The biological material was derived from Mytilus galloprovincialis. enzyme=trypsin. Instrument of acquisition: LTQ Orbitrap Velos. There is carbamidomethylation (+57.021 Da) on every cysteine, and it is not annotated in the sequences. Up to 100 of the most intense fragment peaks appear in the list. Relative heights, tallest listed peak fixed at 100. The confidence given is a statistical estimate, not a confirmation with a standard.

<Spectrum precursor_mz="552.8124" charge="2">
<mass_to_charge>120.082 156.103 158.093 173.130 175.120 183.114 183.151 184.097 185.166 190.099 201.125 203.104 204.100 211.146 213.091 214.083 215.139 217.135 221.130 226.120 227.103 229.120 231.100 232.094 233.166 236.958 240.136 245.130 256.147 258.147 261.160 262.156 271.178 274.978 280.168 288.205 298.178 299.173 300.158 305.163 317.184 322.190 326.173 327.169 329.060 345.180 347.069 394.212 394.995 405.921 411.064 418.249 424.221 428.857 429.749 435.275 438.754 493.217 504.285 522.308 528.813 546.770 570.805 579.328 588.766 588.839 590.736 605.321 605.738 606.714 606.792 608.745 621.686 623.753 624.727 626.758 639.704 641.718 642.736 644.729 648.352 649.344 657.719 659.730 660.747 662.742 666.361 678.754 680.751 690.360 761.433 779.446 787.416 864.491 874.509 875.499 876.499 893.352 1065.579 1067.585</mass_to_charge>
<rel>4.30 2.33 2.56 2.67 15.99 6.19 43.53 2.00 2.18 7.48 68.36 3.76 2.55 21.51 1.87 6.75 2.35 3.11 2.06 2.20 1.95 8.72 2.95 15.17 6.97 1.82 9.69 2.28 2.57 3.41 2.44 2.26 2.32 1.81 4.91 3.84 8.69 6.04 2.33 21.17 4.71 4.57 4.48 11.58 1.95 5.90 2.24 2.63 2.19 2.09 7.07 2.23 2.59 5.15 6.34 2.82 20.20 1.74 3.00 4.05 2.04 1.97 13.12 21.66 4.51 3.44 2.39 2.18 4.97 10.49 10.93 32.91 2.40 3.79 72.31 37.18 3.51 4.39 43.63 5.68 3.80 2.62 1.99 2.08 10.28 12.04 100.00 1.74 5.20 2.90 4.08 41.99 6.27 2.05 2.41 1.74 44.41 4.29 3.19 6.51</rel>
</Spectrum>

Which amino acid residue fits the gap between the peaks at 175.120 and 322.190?
The gap is 147.070, which matches phenylalanine (F), residue mass 147.068.

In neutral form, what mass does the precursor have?
Mass (neutral) 1103.610 Da, computed as (m/z − 1.00728) × 2.

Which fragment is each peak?
imm. F 120.082, y1-NH3 158.093, y1 175.120, LP-CO internal 183.151, a2 201.125, LP internal 211.146, SGS-H2O internal 214.083, b2 229.120, SGS internal 232.094, LF-CO internal 233.166, LSG-H2O internal 240.136, LSG internal 258.147, LF internal 261.160, a3 298.178, y2-NH3 305.163, y2 322.190, b3 326.173, LSGS internal 345.180, y3-NH3 418.249, y8-H2O++ 429.749, y3 435.275, y8++ 438.754, y4 522.308, y5 579.328, y6-H2O 648.352, y6 666.361, y7-H2O 761.433, y7 779.446, y8 876.499

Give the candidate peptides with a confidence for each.
DLPLSGSLFR, 0.99

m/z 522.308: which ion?
You are looking at y4 at m/z 522.308, which corresponds to the last 4 residues (SLFR), charge 1+.

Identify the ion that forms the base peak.
For m/z 666.361, the assignment is y6: the last 6 residues (SGSLFR), charge 1+.

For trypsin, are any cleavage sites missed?
Zero missed sites.